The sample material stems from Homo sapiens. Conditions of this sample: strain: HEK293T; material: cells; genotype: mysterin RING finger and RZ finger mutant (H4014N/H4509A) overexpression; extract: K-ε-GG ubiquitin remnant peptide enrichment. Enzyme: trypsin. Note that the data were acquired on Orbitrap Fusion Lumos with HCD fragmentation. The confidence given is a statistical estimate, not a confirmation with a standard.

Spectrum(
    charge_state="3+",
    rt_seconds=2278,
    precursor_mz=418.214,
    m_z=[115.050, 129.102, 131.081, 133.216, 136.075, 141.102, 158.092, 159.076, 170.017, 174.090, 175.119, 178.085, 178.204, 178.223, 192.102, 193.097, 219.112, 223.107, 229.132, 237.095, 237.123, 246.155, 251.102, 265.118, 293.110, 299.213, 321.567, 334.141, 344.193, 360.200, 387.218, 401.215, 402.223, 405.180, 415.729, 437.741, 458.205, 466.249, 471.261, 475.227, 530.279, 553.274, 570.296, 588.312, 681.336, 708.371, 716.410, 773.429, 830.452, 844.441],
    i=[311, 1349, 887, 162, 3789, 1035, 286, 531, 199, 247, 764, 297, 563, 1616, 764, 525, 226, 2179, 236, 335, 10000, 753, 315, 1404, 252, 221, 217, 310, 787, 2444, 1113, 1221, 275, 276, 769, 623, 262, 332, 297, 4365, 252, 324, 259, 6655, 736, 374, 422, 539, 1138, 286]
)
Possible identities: {"TYSAK[GG]LDNAR": "99%"}
Modified residues: a diglycine remnant of ubiquitin on K5
Chemical formula: C52H85N17O19
Explained intensity: 73%
Bonds covered: 7 of 9
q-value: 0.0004
Organism: Homo sapiens
Order taken from the database: T1-Y2, S3-A4
Matched peaks: 131.081 int. SA-CO; 136.075 imm Y; 158.092 y1-NH3+; 159.076 int. SA; 175.119 y1+; 223.107 int. YS-CO; 229.132 y2-NH3+; 237.123 a2+; 246.155 y2+; 251.102 int. YS; 265.118 b2+; 334.141 b3-H2O+; 360.200 y3+; 401.215 int. SAK[GG]; 405.180 b4-H2O+; 415.729 y6++; 458.205 y4-NH3+; 475.227 y4+; 570.296 y5-H2O+; 588.312 y5+; 830.452 y6+